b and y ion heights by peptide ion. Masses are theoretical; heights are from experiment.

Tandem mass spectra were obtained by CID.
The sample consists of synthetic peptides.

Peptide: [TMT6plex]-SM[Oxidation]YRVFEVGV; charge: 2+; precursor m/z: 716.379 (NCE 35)
274.18/3% <y3>
317.20/6% <b1>
403.22/1% <y4>
441.74/4% <b5++>
464.24/3% <b2>
515.27/9% <b6++>
550.29/2% <y5>
558.28/2% <y9++>
579.79/100% <b7++>
627.30/7% <b3>
629.33/49% <b8++>
649.36/6% <y6>
657.84/46% <b9++>
783.40/2% <b4>
805.46/3% <y7>
882.47/2% <b5>
968.52/6% <y8>
1029.54/3% <b6>
1115.56/3% <y9>
1158.58/5% <b7>
1257.65/4% <b8>

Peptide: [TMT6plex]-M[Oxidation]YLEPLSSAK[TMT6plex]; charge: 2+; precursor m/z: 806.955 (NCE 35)
376.28/38% <y1>
377.21/25% <b1>
621.38/12% <y4>
653.35/12% <b3>
782.40/50% <b4>
831.51/100% <y6>
960.56/50% <y7>
1073.64/25% <y8>
1237.63/25% <b9>

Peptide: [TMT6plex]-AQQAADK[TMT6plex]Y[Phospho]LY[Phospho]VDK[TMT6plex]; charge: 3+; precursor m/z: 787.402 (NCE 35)
301.21/7% <b1>
376.28/58% <y1>
429.27/8% <b2>
473.75/5% <y5++>
491.30/11% <y2>
557.32/13% <b3>
586.35/31% <b7++>
590.37/10% <y3>
595.26/1% <y6++>
628.36/15% <b4>
699.40/51% <b5>
707.86/43% <b8++>
764.40/25% <b9++>
773.89/100% <y7++>
814.43/87% <b6>
831.40/19% <y8++>
833.40/9% <y4>
866.92/6% <y9++>
885.92/19% <b10++>
902.44/12% <y10++>
935.45/10% <b11++>
946.48/18% <y5>
992.96/78% <b12++>
1030.50/2% <y12++>
1171.68/9% <b7>
1189.51/6% <y6>
1414.71/2% <b8>